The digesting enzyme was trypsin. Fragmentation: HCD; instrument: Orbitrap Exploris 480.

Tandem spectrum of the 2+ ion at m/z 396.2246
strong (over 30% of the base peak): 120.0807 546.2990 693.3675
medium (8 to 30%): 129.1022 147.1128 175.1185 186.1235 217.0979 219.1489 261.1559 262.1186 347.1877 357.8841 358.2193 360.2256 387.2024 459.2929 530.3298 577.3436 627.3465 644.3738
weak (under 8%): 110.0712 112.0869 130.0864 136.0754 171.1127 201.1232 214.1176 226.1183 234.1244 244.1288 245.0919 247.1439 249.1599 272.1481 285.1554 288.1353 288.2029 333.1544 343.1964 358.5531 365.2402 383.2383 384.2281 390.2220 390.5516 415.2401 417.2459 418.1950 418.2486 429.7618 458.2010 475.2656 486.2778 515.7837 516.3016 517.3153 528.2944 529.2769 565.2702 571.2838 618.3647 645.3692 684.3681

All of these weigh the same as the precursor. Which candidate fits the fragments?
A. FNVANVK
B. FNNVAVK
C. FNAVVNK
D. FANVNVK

It is C, FNAVVNK.

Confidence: 99%
What each peak is: 120.0807 is imm. F, 129.1022 is y1-H2O, 130.0864 is y1-NH3, 147.1128 is y1, 234.1244 is a2, 244.1288 is y2-NH3, 245.0919 is b2-NH3, 261.1559 is y2, 262.1186 is b2, 285.1554 is internal NAV, 333.1544 is b3, 343.1964 is y3-NH3, 360.2256 is y3, 459.2929 is y4, 530.3298 is y5, 627.3465 is y6-NH3, 644.3738 is y6